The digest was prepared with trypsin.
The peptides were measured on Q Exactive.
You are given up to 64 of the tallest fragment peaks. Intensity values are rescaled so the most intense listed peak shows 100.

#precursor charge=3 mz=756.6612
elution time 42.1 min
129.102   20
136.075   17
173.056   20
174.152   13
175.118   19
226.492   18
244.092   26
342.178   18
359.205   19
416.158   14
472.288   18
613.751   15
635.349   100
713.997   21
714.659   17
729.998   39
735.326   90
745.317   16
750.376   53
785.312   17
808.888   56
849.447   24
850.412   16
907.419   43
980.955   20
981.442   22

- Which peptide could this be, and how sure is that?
  DGAM[Oxidation]NM[Oxidation]THRDEEVDYLPSR (confident)

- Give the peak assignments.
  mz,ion
635.35,y5
735.33,p-64^3+
808.89,y13^2+
750.38,y6
244.09,b3
849.45,y7
173.06,b2
175.12,y1
359.21,y3
472.29,y4
342.18,y3-17
136.08,immonium Y

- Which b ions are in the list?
  b2 and b3.

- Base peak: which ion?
  The ion at m/z 635.349 is y5, corresponding to the last 5 residues (YLPSR), charge 1+.